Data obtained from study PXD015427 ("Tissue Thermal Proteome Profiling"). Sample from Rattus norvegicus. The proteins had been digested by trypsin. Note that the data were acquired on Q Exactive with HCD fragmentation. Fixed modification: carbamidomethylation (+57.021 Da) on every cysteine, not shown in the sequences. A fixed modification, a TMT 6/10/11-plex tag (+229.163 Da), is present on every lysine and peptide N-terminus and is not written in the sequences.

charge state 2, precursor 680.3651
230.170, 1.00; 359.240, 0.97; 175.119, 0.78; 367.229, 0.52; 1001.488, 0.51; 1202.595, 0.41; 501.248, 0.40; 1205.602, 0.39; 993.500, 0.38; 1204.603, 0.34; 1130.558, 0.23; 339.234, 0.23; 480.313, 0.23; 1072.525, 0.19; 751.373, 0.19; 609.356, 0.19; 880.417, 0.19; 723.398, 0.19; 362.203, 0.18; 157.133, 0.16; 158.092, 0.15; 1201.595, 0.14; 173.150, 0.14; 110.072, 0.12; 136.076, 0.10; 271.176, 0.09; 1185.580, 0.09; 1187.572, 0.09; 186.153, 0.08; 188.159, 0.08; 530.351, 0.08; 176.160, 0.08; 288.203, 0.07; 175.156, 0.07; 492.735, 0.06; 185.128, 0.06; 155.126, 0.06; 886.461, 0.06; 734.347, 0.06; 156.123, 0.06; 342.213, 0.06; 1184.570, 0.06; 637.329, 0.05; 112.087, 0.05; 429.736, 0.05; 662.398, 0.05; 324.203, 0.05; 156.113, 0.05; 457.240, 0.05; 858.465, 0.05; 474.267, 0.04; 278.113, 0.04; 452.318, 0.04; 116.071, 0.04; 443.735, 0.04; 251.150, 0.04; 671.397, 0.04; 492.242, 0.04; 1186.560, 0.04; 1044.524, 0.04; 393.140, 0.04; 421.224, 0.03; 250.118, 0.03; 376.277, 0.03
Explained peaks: 175.119 = y1 +R; 288.203 = y2 +I; 359.240 = y3 +A; 474.267 = y4 +D; 637.329 = y5 +Y; 751.373 = y6 +N; 880.417 = y7 +E; 993.500 = y8 +L; 367.229 = b1 +H; 480.313 = b2 +L; 609.356 = b3 +E; 723.398 = b4 +N; 362.203 = b4 2+; 886.461 = b5 +Y; 443.735 = b5 2+; 1001.488 = b6 +D; 501.248 = b6 2+; 1072.525 = b7 +A; 158.092 = y1-NH3; 271.176 = y2-NH3; 342.213 = y3-NH3; 457.240 = y4-NH3; 734.347 = y6-NH3; 492.242 = b6-H2O 2+; 492.735 = b6-NH3 2+; 339.234 = a1; 452.318 = a2; 858.465 = a5; 1044.524 = a7; 157.133 = AI-CO internal; 185.128 = AI internal; 250.118 = NY-CO internal; 278.113 = NY internal; 393.140 = NYD internal; 110.072 = imm H; 112.087 = imm R-NH3; 136.076 = imm Y; 230.170 = intact tag
Peptide call: HLENYDAIR (secure, 99%)
Molecular formula: C57[13C]4H95N16[15N]O18
Share of listed intensity explained: 73%
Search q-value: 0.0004
Protein: Ubiquitin carboxyl-terminal hydrolase isozyme L3 (Uchl3, Q91Y78)
Location: 137-145
Species: Rattus norvegicus
Neutral mass: 1358.716 Da